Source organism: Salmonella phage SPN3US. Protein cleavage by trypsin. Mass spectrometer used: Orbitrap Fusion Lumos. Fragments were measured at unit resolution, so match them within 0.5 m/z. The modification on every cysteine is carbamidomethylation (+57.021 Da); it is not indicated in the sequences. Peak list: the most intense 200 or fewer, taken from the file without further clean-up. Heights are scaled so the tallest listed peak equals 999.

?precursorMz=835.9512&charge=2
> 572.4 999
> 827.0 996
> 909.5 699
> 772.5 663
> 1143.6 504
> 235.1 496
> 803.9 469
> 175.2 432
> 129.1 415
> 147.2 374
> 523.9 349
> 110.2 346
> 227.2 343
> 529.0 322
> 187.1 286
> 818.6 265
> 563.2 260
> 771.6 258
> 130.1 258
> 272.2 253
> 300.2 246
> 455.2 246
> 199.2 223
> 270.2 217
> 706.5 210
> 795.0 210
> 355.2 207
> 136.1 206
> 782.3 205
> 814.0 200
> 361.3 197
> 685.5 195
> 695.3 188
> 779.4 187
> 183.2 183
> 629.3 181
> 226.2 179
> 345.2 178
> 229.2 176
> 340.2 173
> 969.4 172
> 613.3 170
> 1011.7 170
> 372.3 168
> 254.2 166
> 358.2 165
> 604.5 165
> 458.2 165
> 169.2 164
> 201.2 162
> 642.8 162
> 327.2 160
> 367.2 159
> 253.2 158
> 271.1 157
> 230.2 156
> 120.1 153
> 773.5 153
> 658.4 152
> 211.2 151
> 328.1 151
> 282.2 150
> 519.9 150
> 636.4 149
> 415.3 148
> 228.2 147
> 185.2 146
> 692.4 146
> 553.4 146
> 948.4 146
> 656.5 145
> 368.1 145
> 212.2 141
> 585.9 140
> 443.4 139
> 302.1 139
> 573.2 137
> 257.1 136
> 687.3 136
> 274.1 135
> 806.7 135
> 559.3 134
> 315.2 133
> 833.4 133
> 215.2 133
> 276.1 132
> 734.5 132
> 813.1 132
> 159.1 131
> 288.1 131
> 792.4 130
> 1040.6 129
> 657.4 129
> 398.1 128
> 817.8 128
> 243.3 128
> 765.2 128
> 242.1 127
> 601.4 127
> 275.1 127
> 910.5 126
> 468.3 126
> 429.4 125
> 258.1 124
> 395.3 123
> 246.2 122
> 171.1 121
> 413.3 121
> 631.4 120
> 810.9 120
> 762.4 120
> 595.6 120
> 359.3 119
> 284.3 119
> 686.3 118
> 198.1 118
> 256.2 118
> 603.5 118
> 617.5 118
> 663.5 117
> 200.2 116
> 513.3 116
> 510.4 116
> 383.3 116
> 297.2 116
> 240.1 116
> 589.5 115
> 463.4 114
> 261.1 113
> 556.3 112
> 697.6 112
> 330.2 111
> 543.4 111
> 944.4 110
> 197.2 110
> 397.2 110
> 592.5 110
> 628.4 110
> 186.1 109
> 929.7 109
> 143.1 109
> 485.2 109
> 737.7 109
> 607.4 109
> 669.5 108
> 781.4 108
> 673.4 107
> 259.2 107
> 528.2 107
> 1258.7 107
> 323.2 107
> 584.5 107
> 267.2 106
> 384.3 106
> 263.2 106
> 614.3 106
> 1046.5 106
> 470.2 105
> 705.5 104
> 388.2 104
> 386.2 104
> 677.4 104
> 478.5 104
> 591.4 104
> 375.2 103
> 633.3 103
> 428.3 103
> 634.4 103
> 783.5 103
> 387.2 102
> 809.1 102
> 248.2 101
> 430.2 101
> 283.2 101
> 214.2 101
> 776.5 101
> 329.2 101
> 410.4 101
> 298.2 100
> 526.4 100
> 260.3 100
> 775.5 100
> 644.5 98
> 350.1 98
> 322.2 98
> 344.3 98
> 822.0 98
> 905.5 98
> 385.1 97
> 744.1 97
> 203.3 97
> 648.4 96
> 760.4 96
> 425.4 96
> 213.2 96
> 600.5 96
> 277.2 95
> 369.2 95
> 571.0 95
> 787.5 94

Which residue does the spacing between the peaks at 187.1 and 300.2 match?
gap=113.1; residue=leucine or isoleucine (L/I); residue mass=113.1

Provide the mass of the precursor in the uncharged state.
It comes to 1669.888 Da, via (m/z − 1.00728) × 2.

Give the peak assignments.
y1 +R 175.2
y3 +GI 345.2
y6 +VQI 685.5
y7 +S 772.5
y8 +H 909.5
y9++ +H 523.9
y10 +P 1143.6
y10++ 572.4
y11 +D 1258.7
b2 +EG 187.1
b3 +L 300.2
b4 +I 413.3
b5 +D 528.2
b7 +PH 762.4
y2-H2O 270.2
y3-H2O 327.2
b4-H2O 395.3
a2 159.1
a3 272.2
prec-H2O++ 827.0
H immonium 110.2
y7 isotope 773.5
y8 isotope 910.5

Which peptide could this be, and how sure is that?
- EGLIDPHHSVQIGIR (99%)

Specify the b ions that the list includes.
b2, b3, b4, b5 and b7.

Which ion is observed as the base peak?
The annotation at m/z 572.4 is y10++, which stands for the last 10 residues (PHHSVQIGIR), charge 2+.

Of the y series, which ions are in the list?
y1, y3, y6, y7, y8, y9, y10 and y11.

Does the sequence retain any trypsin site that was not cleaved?
Zero.